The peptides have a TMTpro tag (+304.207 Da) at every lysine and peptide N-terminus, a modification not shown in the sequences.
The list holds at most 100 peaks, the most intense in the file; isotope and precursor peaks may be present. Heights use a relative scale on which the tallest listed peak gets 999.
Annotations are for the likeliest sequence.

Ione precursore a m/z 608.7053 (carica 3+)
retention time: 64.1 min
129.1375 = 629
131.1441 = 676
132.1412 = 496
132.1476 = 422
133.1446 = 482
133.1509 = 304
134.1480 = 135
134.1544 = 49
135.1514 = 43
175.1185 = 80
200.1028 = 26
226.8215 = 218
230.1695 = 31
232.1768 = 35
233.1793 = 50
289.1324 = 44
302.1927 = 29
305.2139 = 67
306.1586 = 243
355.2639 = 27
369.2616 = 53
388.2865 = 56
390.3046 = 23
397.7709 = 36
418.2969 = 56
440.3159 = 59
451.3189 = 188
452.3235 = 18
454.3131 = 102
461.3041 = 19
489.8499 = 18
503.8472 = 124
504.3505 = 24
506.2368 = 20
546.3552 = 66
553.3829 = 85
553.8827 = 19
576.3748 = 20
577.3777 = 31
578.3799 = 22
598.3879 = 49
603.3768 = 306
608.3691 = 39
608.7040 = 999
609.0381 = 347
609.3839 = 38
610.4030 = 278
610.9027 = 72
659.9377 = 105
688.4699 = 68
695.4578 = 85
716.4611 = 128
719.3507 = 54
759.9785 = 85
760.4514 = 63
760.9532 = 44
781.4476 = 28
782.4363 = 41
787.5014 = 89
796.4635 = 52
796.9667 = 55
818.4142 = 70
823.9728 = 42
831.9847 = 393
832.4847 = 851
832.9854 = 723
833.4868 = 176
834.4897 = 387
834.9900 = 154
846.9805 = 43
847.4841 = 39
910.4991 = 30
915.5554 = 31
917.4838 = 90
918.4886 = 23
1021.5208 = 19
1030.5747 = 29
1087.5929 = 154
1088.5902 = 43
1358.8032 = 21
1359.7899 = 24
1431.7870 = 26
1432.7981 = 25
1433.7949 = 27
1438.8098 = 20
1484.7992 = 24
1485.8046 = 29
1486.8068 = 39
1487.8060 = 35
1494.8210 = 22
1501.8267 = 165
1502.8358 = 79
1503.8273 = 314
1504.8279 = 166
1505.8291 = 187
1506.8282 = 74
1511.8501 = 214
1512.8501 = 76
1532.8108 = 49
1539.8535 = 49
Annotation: tag reporter = 129.14, tag reporter = 131.14, tag reporter = 132.14, tag reporter = 132.15, tag reporter = 133.14, tag reporter = 133.15, tag reporter = 134.15, tag reporter = 134.15, tag reporter = 135.15, y1+ = 175.12, y2-NH3+ = 289.13, cleaved tag = 305.21, y2+ = 306.16, b1++ = 369.26, b2++ = 397.77, b3++ = 454.31, b4++ = 503.85, b4++ 13C = 504.35, y4+ = 506.24, b5++ = 553.38, b5++ 13C = 553.88, parent+++ = 608.70, parent+++ 13C = 609.04, b6++ = 610.40, b6++ 13C = 610.90, b7++ = 659.94, b8++ = 695.46, y6+ = 719.35, b9++ = 759.98, y7+ = 818.41, y8+ = 917.48, y8+ 13C = 918.49, y9+ = 1030.57, y10+ = 1087.59, y10+ 13C = 1088.59
Hits: {"KGIVVNVAEMR": "99%"}
Modified residues: only the fixed ones
Monoisotopic mass: 1823.0948 Da
Precursor error: -0.4 ppm
Backbone bonds with an ion: 10 of 10
Precursor neutral mass: 1823.094 Da
Order not fixed by the main ion series: none

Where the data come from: Enzyme used for proteolysis: trypsin. Which instrument? Orbitrap Fusion Lumos.